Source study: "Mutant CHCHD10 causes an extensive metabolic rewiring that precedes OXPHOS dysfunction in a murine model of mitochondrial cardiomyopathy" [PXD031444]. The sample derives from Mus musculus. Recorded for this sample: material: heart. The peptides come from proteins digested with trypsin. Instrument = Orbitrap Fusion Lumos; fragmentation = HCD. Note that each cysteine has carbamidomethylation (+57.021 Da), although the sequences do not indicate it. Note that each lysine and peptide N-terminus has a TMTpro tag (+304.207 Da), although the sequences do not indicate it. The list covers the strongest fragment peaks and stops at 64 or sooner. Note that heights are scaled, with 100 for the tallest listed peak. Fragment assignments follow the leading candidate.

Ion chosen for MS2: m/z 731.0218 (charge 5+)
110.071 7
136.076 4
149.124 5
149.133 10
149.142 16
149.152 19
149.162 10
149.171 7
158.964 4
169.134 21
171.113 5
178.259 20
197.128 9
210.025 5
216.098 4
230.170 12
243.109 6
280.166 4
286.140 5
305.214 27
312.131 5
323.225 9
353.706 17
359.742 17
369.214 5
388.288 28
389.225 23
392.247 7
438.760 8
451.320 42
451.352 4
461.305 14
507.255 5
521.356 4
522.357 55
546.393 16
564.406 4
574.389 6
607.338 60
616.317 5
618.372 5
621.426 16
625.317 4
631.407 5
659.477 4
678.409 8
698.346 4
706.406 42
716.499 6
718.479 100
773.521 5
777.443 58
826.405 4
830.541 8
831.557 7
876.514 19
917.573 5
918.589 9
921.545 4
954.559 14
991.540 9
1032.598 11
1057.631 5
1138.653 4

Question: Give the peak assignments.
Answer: [(169.134, "internal-PV-CO"), (171.113, "internal-VA"), (197.128, "internal-PV"), (216.098, "internal-TN"), (243.109, "internal-QN"), (286.140, "internal-AVD"), (305.214, "cleaved tag"), (359.742, "y4++"), (369.214, "internal-PTVA"), (392.247, "b1+"), (451.320, "y1+"), (522.357, "y2+"), (546.393, "internal-LK"), (607.338, "b3+"), (621.426, "y3+"), (631.407, "internal-KPT"), (659.477, "internal-LLK"), (678.409, "a4+"), (706.406, "b4+"), (716.499, "internal-GLLK"), (718.479, "y4+"), (777.443, "b5+"), (831.557, "y5+"), (876.514, "b6+"), (918.589, "y6+"), (954.559, "b14++"), (991.540, "b7+"), (1138.653, "b18++")]

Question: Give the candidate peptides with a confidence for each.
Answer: STNVAVDSGGGLLKPTVASQNQSLPVAK
Certainty: 99%

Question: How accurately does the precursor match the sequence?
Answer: The expected m/z is 731.0238, making the error -2.7 ppm.

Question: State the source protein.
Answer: Isoform 2 of Phosphatidylinositol-binding clathrin assembly protein (Picalm, Q7M6Y3-2), residues 447 to 474.